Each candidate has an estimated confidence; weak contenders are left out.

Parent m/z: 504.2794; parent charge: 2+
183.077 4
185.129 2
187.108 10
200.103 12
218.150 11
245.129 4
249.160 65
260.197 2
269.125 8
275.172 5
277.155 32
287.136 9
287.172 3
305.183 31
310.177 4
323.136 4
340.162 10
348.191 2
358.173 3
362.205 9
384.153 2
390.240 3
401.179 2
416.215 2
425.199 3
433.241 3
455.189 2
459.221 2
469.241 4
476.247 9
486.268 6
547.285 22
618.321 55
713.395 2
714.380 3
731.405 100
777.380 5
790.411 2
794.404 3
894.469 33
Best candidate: IYLAANSGAK - very high, 99%
Modifications: none | Theoretical neutral mass: 1006.5447 Da | Share of listed intensity explained: 72% | From protein: Acetyl-CoA carboxylase, mitochondrial (HFA1, P32874) | Residues: 1664-1673 | Taxon: Saccharomyces cerevisiae
Peak identities: int LA = 185.129, y2 = 218.150, a2 = 249.160, y3 = 275.172, b2 = 277.155, int YLA = 348.191, y4 = 362.205, b3 = 390.240, y5-NH3 = 459.221, y5 = 476.247, y6 = 547.285, y7 = 618.321, y8-H2O = 713.395, y8-NH3 = 714.380, y8 = 731.405, b8 = 790.411, y9 = 894.469

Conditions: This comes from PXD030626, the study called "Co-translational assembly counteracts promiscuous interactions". The sample is from Saccharomyces cerevisiae. Recorded for this sample: material: affinity pull-down eluate. The enzyme used for digestion was trypsin. Spectra were acquired on Orbitrap Fusion Lumos. The software merged each recognised isotope cluster into one peak at charge 1.